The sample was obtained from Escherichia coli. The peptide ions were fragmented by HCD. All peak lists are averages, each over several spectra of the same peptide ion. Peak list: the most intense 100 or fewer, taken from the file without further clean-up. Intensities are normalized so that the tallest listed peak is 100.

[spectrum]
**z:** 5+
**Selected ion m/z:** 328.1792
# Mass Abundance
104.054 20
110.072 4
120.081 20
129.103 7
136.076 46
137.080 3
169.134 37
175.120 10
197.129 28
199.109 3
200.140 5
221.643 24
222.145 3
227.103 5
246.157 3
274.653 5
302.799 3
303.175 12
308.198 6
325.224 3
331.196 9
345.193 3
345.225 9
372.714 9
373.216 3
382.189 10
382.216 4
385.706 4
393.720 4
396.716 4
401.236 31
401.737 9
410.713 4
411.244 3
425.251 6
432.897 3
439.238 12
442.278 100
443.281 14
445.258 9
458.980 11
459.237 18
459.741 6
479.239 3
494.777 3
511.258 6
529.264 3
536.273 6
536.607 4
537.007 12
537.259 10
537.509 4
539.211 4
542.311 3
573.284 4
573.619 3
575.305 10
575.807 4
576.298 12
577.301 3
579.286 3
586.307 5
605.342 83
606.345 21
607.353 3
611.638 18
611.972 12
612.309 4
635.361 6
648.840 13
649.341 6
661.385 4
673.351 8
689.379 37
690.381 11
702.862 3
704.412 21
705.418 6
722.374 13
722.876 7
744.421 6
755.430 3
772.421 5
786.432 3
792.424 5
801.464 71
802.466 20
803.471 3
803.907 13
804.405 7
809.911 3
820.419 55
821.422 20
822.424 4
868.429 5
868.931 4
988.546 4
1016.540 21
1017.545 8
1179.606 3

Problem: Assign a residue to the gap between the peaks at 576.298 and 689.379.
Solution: A gap of 113.081 fits leucine or isoleucine (L/I), residue mass 113.084.

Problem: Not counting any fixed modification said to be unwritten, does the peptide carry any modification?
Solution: Yes. To be listed: oxidation on M7.

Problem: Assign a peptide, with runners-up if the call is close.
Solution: {"FPHPPLM(ox)PVYPVAR": "99%"}

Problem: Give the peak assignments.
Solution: 104.054 imm. M, 110.072 imm. H, 120.081 imm. F, 136.076 imm. Y, 137.080 imm. Y 13C, 169.134 int(PV-CO), 175.120 y_1, 197.129 int(PV), 221.643 y_4++, 222.145 y_4++ 13C, 246.157 y_2, 303.175 y_5++, 308.198 int(PPL), 345.193 b_6++, 345.225 y_3, 382.189 b_3, 401.236 y_7++, 401.737 y_7++ 13C, 425.251 y_4-NH3, 442.278 y_4, 443.281 y_4 13C, 445.258 int(HPPL), 479.239 b_4, 542.311 int(PHPPL), 576.298 b_5, 577.301 b_5 13C, 605.342 y_5, 606.345 y_5 13C, 607.353 y_5 13C2, 661.385 a_6, 689.379 b_6, 690.381 b_6 13C, 704.412 y_6, 705.418 y_6 13C, 772.421 b_7-CH4SO, 801.464 y_7, 802.466 y_7 13C, 803.471 y_7 13C2